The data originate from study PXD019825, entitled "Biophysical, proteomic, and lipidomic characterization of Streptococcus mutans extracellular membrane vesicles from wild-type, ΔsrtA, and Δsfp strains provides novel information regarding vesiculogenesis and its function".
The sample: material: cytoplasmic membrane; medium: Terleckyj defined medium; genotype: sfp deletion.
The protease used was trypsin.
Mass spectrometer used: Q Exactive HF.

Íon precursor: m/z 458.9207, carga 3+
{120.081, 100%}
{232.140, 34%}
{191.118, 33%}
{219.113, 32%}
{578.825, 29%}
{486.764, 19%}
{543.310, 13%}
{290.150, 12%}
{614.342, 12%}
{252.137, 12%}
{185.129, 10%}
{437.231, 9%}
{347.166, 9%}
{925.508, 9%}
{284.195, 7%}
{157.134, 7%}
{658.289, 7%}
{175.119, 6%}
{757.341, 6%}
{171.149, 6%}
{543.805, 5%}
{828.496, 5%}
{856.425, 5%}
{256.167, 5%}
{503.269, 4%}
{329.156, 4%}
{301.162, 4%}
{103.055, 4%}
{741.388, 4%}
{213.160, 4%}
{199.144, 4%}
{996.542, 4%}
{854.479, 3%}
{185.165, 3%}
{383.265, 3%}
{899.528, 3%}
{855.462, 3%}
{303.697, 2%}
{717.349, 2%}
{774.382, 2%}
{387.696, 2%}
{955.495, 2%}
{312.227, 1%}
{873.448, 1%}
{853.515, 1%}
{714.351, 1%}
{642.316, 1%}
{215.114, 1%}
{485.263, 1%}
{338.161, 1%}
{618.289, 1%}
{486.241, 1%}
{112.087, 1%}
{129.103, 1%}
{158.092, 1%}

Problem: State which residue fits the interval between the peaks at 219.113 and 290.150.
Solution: Subtraction gives 71.037, which matches the residue mass of alanine (A) (71.037).

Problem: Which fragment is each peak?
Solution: y1 (175.119), y2 (232.140), y3 (347.166), y4 (503.269), y4^2 (252.137), y5 (618.289), y6^2 (338.161), y7 (774.382), y7^2 (387.696), y8 (873.448), y8^2 (437.231), y9^2 (486.764), y10^2 (543.310), y11^2 (578.825), y12^2 (614.342), b2 (219.113), b3 (290.150), y1-NH3 (158.092), y2-NH3 (215.114), y4-NH3 (486.241), y6-NH3 (658.289), y6-H2O^2 (329.156), y8-NH3 (856.425), y9-NH3 (955.495), b9-H2O (854.479), a2 (191.118), internal AL-CO (157.134), internal VV-CO (171.149), internal AL (185.129), internal LV-CO (185.165), internal VV (199.144), internal LV (213.160), internal AAL (256.167), internal ALV (284.195), internal LVV (312.227), internal ALVV (383.265), imm. R-NH3 (112.087), imm. F (120.081)

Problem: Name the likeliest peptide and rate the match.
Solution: FAALVVVGDRN[+0.9840]GR [firm, 99%]

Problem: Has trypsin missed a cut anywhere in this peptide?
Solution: Cleavage did not occur after R10; the total is 1.

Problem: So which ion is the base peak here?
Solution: The m/z 120.081 peak is imm. F, meaning the immonium ion of phenylalanine.

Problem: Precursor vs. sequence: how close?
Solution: With a calculated m/z of 458.9211, the error comes to -0.9 ppm.

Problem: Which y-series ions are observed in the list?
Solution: y1, y2, y3, y4, y5, y6, y7, y8, y9, y10, y11 and y12.